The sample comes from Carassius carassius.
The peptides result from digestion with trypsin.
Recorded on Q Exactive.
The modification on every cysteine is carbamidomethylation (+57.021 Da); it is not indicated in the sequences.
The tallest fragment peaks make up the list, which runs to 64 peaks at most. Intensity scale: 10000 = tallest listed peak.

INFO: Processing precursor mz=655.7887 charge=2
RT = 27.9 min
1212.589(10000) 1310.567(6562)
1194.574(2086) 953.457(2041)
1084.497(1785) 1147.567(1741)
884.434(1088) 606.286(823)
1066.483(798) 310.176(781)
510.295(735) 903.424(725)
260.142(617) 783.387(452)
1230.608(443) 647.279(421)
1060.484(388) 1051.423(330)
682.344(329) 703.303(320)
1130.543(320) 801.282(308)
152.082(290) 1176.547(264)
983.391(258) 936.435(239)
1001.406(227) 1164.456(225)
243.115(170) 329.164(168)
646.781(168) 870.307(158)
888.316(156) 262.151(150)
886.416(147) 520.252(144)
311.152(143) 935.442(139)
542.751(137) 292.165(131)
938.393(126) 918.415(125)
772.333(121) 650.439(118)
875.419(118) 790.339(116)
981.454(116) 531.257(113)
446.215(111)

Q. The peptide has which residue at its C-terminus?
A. Residue: lysine (K).

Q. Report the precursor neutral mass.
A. The m/z less the proton mass (1.00728), all multiplied by 2, is 1309.563 Da.

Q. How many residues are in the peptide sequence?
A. 11 residues long.

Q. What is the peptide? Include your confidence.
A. KMS(ph)TTGDSLYK
Confidence: high

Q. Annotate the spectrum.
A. 1310.567 precursor, 953.457 y9-98, 1084.497 y10-98, 884.434 y8, 1066.483 b10-98, 310.176 y2, 510.295 y4, 903.424 b9-98, 260.142 b2, 783.387 y7, 647.279 precursor-17(2+), 1051.423 y9, 682.344 y6, 703.303 b7-98, 801.282 b7, 983.391 b9-18, 1001.406 b9, 1164.456 b10, 243.115 b2-17, 329.164 b3-98, 646.781 precursor-18(2+), 870.307 b8-18, 888.316 b8, 542.751 y10-98(2+), 292.165 y2-18, 790.339 b8-98, 531.257 b5-98

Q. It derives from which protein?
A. DnaJ homolog subfamily C member 5-like isoform X1 (LOC113088167, A0A6P6NRG0, Carassius auratus), residues 14 to 24.